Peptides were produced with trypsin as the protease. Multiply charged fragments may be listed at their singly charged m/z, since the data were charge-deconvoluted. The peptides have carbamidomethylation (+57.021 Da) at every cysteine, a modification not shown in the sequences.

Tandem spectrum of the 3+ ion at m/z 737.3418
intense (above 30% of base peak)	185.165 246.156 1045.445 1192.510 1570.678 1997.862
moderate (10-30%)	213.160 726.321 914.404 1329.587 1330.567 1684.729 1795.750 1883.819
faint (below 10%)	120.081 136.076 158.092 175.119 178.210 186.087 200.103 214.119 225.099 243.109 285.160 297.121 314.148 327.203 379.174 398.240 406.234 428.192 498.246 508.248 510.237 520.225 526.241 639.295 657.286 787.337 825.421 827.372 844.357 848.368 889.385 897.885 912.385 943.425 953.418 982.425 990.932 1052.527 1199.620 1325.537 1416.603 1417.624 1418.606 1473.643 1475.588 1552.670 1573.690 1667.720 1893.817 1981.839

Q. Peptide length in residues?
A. Its length is 20 residues.

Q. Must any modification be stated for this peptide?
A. Modifications to report: none.

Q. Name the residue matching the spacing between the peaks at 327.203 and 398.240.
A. A residue mass of 71.037, that of alanine (A), matches the observed gap of 71.037.

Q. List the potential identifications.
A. LVNAQNPGSHFMSTSMFDAR
Posterior probability: 0.99

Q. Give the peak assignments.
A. 1570.678 y14 | 185.165 a2 | 1192.510 y10 | 1997.862 y18 | 1045.445 y9 | 246.156 y2 | 1684.729 y15 | 914.404 y8 | 1795.750 y16-NH3 | 213.160 b2 | 1883.819 y17 | 726.321 y6 | 327.203 b3 | 827.372 y7 | 314.148 internal NAQ | 158.092 y1-NH3 | 1416.603 y12 | 526.241 internal PGSHF | 639.295 y5 | 1552.670 y14-H2O | 175.119 y1 | 379.174 internal PGSH | 508.248 y4 | 186.087 internal NA | 120.081 immonium F | 214.119 internal VN | 243.109 internal QN | 398.240 b4 | 428.192 internal NAQN | 897.885 y16-H2O++ | 657.286 internal PGSHFM | 225.099 internal SH | 200.103 internal AQ

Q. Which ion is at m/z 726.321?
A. The annotation at m/z 726.321 is y6, which stands for the last 6 residues (SMFDAR), charge 1+.

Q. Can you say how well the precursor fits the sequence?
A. Calculated m/z: 737.3421; error: -0.4 ppm.

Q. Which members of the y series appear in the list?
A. y1, y2, y4, y5, y6, y7, y8, y9, y10, y12, y14, y15, y17 and y18.